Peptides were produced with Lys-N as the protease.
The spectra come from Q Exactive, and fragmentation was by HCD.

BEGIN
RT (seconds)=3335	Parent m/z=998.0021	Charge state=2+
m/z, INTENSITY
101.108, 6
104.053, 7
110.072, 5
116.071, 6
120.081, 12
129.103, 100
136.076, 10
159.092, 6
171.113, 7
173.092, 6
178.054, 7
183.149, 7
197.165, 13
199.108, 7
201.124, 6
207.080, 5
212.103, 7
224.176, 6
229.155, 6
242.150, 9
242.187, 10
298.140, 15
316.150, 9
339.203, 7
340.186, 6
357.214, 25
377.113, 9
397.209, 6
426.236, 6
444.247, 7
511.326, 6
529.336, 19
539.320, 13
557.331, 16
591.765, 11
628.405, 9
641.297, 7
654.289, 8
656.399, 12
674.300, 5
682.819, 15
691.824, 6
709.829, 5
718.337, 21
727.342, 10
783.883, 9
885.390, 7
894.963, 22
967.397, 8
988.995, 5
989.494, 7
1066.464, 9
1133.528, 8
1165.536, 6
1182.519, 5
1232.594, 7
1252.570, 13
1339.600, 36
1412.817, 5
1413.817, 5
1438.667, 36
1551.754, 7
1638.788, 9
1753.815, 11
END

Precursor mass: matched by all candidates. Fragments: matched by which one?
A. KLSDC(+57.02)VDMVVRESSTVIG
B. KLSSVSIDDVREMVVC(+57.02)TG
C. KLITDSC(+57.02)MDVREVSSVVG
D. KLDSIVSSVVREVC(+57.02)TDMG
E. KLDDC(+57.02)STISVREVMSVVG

It's D: KLDSIVSSVVREVC(+57.02)TDMG.

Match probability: 0.99
Fragment ions:
a1	101.108
imm M	104.053
internal SI	201.124
y2	207.080
b2-H2O	224.176
b2	242.187
internal LDS-H2O	298.140
internal LDS	316.150
b3-H2O	339.203
b3-NH3	340.186
b3	357.214
internal C(+57.02)TD	377.113
b4-H2O	426.236
b4	444.247
a5	529.336
b5-H2O	539.320
b5	557.331
a6	628.405
b6	656.399
b16++	894.963
y8	967.397
precursor-H2O++	988.995
precursor-NH3++	989.494
y9	1066.464
y10	1165.536
y11	1252.570
y12	1339.600
b13	1412.817
b13 13C	1413.817
y13	1438.667
y14	1551.754
y15	1638.788
y16	1753.815